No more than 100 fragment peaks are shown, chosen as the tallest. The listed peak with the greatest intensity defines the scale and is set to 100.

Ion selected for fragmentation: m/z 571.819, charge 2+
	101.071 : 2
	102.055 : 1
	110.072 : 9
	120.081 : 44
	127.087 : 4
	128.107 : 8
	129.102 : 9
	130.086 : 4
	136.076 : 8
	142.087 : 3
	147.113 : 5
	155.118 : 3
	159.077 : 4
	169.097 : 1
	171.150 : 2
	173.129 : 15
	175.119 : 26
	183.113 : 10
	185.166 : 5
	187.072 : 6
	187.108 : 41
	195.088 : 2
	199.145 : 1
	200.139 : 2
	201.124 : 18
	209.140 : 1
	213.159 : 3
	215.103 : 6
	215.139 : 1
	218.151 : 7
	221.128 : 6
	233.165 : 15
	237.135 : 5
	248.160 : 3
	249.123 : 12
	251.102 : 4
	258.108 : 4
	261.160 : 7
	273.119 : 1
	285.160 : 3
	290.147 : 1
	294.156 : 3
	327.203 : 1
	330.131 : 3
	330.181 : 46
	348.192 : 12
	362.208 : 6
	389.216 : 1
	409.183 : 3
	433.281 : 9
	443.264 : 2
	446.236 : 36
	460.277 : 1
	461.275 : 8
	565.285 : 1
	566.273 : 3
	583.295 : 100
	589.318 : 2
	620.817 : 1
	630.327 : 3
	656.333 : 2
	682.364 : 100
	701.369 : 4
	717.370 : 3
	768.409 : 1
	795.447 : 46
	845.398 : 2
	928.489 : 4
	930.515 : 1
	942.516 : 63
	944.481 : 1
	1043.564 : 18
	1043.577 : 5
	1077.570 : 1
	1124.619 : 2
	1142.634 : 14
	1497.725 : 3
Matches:
1. VTFIVHGVDR [confident, 99%]
Modified residues: none
Chemical formula: C52H83N15O14
Bonds covered: 9 of 9
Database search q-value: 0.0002
Source protein: Acetyl-CoA carboxylase, putative (Tb08.10K10.720, Q57YR7)
Location: 1125-1134
Protein's organism: Trypanosoma brucei
Order not shown by the fragments: none
Annotated peaks:
175.12,y1
290.15,y2
389.22,y3
446.24,y4
583.30,y5
682.36,y6
795.45,y7
942.52,y8
1043.56,y9
201.12,b2
348.19,b3
461.28,b4
273.12,y2-17
565.29,y5-18
566.27,y5-17
183.11,b2-18
330.18,b3-18
443.26,b4-18
173.13,a2
433.28,a4
1142.63,precursor
185.17,internal-IV-28
187.11,internal-VD-28
195.09,internal-HG
209.14,internal-VH-28
213.16,internal-IV
215.10,internal-VD
221.13,internal-TF-28
233.17,internal-FI-28
237.14,internal-VH
249.12,internal-TF
261.16,internal-FI
294.16,internal-VHG
362.21,internal-TFI
409.18,internal-HGVD
110.07,imm(H)
120.08,imm(F)

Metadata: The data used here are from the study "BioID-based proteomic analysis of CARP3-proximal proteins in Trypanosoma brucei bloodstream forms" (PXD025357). This sample is of Trypanosoma brucei origin. Sample details: material: cells; time: bloodstream form. The sample was digested using trypsin. The measurements were made on Q Exactive. Multiply charged fragments may be listed at their singly charged m/z, since the data were charge-deconvoluted.